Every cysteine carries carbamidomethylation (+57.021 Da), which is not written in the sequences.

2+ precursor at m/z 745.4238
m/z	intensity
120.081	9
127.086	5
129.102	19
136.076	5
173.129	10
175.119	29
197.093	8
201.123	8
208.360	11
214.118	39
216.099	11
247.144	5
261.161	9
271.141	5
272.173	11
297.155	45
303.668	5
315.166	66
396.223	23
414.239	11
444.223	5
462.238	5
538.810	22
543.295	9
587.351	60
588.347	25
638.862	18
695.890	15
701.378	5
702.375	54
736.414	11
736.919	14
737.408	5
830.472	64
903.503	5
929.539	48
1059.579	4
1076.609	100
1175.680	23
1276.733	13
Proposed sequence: VNTVFVKDGLLER 0.99
Modifications: none
Formula: C67H112N18O20
Monoisotopic mass: 1488.8300 Da
Matched intensity: 90%
Neutral mass: 1488.833 Da
What each peak is:
120.081	9	immonium F
127.086	5	?
129.102	19	?
136.076	5	?
173.129	10	TV-CO internal
175.119	29	y1
197.093	8	b2-NH3
201.123	8	TV internal
208.360	11	?
214.118	39	b2
216.099	11	NT internal
247.144	5	VF internal
261.161	9	?
271.141	5	?
272.173	11	?
297.155	45	b3-H2O
303.668	5	?
315.166	66	b3
396.223	23	b4-H2O
414.239	11	b4
444.223	5	?
462.238	5	NTVF internal
538.810	22	y9^2
543.295	9	b5-H2O
587.351	60	y5
588.347	25	y10^2
638.862	18	y11^2
695.890	15	y12^2
701.378	5	?
702.375	54	y6
736.414	11	precursor-H2O^2
736.919	14	precursor-NH3^2
737.408	5	?
830.472	64	y7
903.503	5	b8
929.539	48	y8
1059.579	4	y9-NH3
1076.609	100	y9
1175.680	23	y10
1276.733	13	y11

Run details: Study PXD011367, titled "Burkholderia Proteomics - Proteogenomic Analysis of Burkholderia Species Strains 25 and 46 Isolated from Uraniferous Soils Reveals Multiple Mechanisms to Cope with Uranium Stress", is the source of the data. The sample derives from Burkholderia sp. H5.7(2011). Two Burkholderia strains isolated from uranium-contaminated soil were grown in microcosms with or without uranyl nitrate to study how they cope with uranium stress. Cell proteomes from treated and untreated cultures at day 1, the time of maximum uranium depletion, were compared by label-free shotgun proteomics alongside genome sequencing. Recorded for this sample: strain: SRS-46; genome: SAMN08567954; material: cells; treatment: uranyl nitrate; dose: 1000 µM uranium; time: 1 day; medium: 4 M medium with 0.04% yeast extract. Cleavage enzyme: trypsin. MS instrument: Q Exactive.